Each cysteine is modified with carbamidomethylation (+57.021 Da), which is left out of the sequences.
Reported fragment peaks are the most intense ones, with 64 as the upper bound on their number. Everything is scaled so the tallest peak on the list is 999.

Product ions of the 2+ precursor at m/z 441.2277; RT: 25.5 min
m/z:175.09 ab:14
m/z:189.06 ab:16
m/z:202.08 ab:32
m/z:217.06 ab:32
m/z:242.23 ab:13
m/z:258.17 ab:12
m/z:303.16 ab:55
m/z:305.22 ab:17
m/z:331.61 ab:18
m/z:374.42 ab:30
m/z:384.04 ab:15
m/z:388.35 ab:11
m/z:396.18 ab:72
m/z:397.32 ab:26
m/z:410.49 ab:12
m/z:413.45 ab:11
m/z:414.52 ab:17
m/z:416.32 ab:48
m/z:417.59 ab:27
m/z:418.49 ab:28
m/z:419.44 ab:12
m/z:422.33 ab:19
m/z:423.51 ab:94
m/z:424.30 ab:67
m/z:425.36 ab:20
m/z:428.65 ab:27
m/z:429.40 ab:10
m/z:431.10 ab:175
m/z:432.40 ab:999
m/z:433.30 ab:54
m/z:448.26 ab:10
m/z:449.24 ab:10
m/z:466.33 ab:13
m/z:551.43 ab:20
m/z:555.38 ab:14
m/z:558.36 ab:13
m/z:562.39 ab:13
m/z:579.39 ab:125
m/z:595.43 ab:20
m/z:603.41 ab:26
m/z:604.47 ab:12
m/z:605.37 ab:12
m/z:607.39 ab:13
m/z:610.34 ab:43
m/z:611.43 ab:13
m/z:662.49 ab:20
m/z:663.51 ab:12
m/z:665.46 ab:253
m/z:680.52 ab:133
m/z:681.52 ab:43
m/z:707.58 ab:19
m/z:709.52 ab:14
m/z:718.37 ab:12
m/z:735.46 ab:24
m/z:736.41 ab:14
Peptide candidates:
* SNTYLQR	0.99
PTMs: none
Precursor error: +0.6 ppm
Bond coverage: 2 of 6
From protein: Phenylalanine--tRNA ligase beta subunit (pheT, Q6MT18)
Measured neutral mass: 880.441 Da
Stretches of unproven order: S1-N2, T3-Y4, L5-R7
Identified fragments:
m/z 202.08: b2
m/z 416.32: y3
m/z 432.40: parent-18(2+)
m/z 551.43: a5
m/z 579.39: y4 or b5
m/z 680.52: y5
m/z 681.52: y5 13C

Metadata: The study's record names Mycoplasmoides genitalium G37 and Mycoplasma mycoides subsp. capri str. GM12. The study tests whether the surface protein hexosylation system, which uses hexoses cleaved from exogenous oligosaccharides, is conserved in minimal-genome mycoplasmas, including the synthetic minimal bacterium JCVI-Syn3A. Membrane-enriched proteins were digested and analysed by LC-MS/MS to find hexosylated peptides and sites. Sample details: strain: JCVI-Syn3A; material: membrane-enriched cell fraction; genotype: synthetic minimal genome; medium: SP4 medium with 3 mg/mL maltose; time: stationary phase; extract: trypsin/Lys-C digest, C18 cleanup. Proteins were digested with trypsin. MS/MS acquired on LTQ Orbitrap Velos Pro. Fragment tolerance: 0.5 m/z.